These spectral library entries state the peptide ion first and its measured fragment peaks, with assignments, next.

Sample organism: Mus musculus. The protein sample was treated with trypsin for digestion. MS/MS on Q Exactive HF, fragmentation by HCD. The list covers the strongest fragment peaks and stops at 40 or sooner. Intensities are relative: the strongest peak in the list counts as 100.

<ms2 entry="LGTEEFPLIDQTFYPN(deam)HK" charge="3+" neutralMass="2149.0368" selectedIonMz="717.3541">
<mass_to_charge>101.071 110.071 120.081 129.103 130.087 136.076 147.113 171.113 183.149 211.144 216.377 216.404 231.098 244.093 259.092 284.170 301.338 439.256 478.240 496.252 512.243 659.305 689.409 694.395 719.365 737.372 767.393 773.442 775.907 806.387 810.911 869.442 887.469 907.431 949.500 960.485 1018.471 1150.524 1263.593 1473.731</mass_to_charge>
<height>16 25 100 32 25 33 36 26 29 34 25 71 13 20 12 35 23 16 15 73 14 41 92 23 18 48 16 43 18 17 15 21 13 18 16 13 21 35 13 17</height>
<label>"immonium Q" "immonium H" "immonium F" "y1-H2O" "y1-NH3" "immonium Y" "y1" "b2" "int. PL-CO" "int. PL" "" "" "int. TE" "int. DQ" "int. EE" "y2" "" "int. PLID" "y4-H2O" "y4" "b5-H2O" "y5" "" "" "" "y12++" "" "" "" "y6" "y13++" "b8-H2O" "" "y7" "" "" "y8-NH3" "y9" "y10" "y12"</label>
</ms2>
Conf.: 0.98

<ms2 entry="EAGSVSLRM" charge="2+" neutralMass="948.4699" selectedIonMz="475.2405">
<mass_to_charge>101.071 102.055 104.053 110.072 117.066 120.081 129.102 130.086 136.076 147.113 155.081 157.097 159.113 173.092 173.129 175.119 183.077 185.165 187.145 201.123 205.101 207.113 217.312 306.162 309.120 327.131 352.696 380.194 419.244 459.906 460.241 506.276 548.285 565.314 586.812 605.343 652.335 652.834 692.376 749.397</mass_to_charge>
<height>13 17 11 32 17 46 37 25 14 40 18 34 9 29 9 23 29 13 20 10 22 15 33 10 22 15 15 13 13 12 13 100 18 11 31 40 10 11 13 46</height>
<label>"" "a1" "immonium M" "" "" "" "" "" "" "" "" "" "" "a2" "" "" "b2-H2O" "" "" "" "" "" "" "y2" "" "b4-H2O" "" "" "y3" "" "" "y4" "" "" "" "y5" "" "" "y6" "y7"</label>
</ms2>
Conf.: 0.99

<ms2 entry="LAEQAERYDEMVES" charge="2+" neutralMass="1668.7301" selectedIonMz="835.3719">
<mass_to_charge>102.055 104.053 106.050 129.102 147.112 157.133 185.128 199.071 201.123 203.121 216.980 217.082 229.118 231.116 235.092 301.315 316.151 359.264 538.750 546.733 589.271 603.274 630.795 669.291 764.323 770.441 798.413 818.398 1021.420 1022.420 1076.507 1092.444 1205.542 1223.499 1251.520 1308.570 1336.584 1407.650 1435.647 1437.638</mass_to_charge>
<height>14 40 12 9 8 16 26 15 10 8 41 100 31 9 21 12 8 13 20 8 9 51 11 7 9 13 11 7 7 8 20 9 84 7 6 9 71 22 29 10</height>
<label>"immonium E" "immonium M" "y1" "" "" "a2" "b2" "" "int. VE-CO" "int. MV-CO" "" "y2-H2O" "int. VE" "int. MV" "y2" "" "y3-H2O" "" "b9++" "" "" "b10++" "" "" "" "" "b7" "" "" "" "b9" "" "b10" "" "" "" "b11" "a12" "b12" ""</label>
</ms2>
Conf.: 0.99